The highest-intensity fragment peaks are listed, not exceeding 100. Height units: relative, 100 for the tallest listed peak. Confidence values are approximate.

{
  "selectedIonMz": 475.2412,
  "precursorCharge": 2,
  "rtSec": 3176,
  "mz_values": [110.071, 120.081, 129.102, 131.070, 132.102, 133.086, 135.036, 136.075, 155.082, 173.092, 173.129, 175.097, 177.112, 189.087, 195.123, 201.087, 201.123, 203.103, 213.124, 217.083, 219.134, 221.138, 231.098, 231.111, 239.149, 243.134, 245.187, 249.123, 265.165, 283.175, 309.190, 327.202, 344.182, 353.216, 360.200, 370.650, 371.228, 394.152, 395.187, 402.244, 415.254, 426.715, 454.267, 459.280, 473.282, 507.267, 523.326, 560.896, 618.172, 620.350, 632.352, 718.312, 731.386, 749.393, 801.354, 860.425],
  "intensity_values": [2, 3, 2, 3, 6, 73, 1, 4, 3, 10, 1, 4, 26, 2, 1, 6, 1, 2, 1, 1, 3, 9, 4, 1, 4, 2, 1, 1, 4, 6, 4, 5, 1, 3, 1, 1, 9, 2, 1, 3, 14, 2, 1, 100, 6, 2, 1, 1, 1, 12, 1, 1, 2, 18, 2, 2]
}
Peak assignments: 132.10 y1 +L; 402.24 y3 +NR; 473.28 y4 +A; 620.35 y5 +F; 749.39 y6 +E; 201.09 b2 +AE; 731.39 y6-H2O; 860.43 y7-H2O; 801.35 b7-NH3; 173.09 a2; 120.08 Imm-F
Likeliest peptide: AEEFANRL, 0.99
Modified residues: none; Theoretical neutral mass: 948.4665 Da; Mass error: +1.4 ppm; Matched intensity: 18%; Bonds covered: 5 of 7; Taxon: Homo sapiens; Order not shown by the fragments: A1-E2, N6-R7

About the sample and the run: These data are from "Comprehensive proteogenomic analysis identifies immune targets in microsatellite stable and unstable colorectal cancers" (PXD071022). The material is from Homo sapiens. Experimental condition: material: primary tumor tissue (large intestine); clinical group: colorectal adenocarcinoma; extract: HLA class I peptides (W6/32 immunoprecipitation). Undigested sample; no protease applied. The peptides were measured on Orbitrap Ascend.